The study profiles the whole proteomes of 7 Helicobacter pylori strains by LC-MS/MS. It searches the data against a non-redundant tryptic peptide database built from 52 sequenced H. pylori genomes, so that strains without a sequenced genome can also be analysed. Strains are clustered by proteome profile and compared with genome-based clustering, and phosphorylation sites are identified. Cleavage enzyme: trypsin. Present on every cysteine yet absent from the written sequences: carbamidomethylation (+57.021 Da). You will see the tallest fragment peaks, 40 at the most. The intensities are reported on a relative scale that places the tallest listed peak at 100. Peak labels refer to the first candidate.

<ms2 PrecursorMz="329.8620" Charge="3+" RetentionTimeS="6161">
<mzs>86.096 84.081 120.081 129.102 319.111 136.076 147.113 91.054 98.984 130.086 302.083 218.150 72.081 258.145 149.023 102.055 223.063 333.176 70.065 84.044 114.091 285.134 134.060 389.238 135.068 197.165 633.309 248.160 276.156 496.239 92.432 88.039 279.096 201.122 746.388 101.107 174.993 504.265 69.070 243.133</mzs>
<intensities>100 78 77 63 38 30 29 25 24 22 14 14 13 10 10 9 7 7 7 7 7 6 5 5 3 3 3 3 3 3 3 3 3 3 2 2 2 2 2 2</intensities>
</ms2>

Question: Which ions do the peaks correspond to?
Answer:
mz,ion
86.096,L/I immonium
84.081,K-NH3 immonium
129.102,y1-H2O
147.113,y1
130.086,y1-NH3
258.145,y2-H2O
102.055,E immonium
84.044,E-H2O immonium
389.238,y3
633.309,y5
276.156,y2
88.039,D immonium
746.388,y6
101.107,K immonium
504.265,y4

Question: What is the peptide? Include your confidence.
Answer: {"LKIEDLEK": 0.99}

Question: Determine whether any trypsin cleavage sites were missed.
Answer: 1, on the C-terminal side of K2.

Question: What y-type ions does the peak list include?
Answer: y1, y2, y3, y4, y5 and y6.

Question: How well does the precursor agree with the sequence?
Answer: theoretical_mz=329.8622; error=-0.6 ppm.

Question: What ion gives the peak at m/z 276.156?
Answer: That's y2 at m/z 276.156, in other words the last 2 residues (EK), charge 1+.